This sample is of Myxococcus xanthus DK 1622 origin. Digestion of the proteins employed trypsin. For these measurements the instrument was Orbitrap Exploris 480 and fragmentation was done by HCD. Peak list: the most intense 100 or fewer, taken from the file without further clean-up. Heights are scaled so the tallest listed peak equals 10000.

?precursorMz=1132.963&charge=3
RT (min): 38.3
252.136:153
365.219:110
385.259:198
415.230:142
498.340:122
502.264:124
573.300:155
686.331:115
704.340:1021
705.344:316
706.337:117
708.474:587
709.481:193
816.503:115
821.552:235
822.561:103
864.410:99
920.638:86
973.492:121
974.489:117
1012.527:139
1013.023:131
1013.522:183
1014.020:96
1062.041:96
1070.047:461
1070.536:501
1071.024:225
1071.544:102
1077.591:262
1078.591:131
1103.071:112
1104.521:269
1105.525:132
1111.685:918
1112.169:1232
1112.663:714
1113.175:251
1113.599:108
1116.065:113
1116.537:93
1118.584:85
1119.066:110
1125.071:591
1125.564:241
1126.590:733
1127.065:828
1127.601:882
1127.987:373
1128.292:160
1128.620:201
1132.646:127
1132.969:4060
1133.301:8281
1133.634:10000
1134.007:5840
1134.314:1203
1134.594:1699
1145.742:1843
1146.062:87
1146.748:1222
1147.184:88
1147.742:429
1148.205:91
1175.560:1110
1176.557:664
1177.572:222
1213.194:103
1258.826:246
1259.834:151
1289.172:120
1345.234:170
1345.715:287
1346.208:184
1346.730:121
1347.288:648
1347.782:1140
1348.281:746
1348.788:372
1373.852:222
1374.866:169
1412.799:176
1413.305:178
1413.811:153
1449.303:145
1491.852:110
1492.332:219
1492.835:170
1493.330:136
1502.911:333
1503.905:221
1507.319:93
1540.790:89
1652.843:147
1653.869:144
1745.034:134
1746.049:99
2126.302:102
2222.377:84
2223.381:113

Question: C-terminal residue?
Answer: The residue is arginine (R).

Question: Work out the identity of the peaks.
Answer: y3 = 385.259; y4 = 498.340; y6 = 708.474; y7 = 821.552; y8 = 920.638; y10 = 1145.742; y11 = 1258.826; y12 = 1373.852; y13 = 1502.911; y15 = 1745.034; y20++ = 1111.685; y21++ = 1147.184; y25++ = 1347.288; y26++ = 1412.799; y28++ = 1491.852; b5 = 415.230; b6 = 502.264; b7 = 573.300; b8 = 704.340; b11 = 973.492; b12 = 1104.521; b13 = 1175.560; b18 = 1652.843; b21++ = 1012.527; b22++ = 1070.047; b23++ = 1126.590; b27++ = 1345.234; b8-H2O = 686.331; precursor+++ = 1132.969; int(PPG) = 252.136; int(PPGL) = 365.219; b8 13C = 705.344; y6 13C = 709.481; y7 13C = 822.561; b11 13C = 974.489; b21++ 13C = 1013.023; b21++ 13C2 = 1013.522; b21++ 13C3 = 1014.020; b12 13C = 1105.525; precursor+++ 13C = 1133.301; precursor+++ 13C2 = 1133.634; y10 13C = 1146.748; y10 13C2 = 1147.742; b13 13C = 1176.557; y11 13C = 1259.834; y25++ 13C = 1347.782; y25++ 13C2 = 1348.281; y25++ 13C3 = 1348.788; y12 13C = 1374.866; y26++ 13C = 1413.305; y26++ 13C2 = 1413.811; y13 13C = 1503.905; y15 13C = 1746.049

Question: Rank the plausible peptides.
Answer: KGSAASAMPTAMAPPGLINKEDIPQVLPILPLR, probability 0.99

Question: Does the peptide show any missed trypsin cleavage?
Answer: Cleavage was missed after K1 and K20, for a total of 2.

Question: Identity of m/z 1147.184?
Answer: At m/z 1147.184: y21++, corresponding to the last 21 residues (APPGLINKEDIPQVLPILPLR), charge 2+.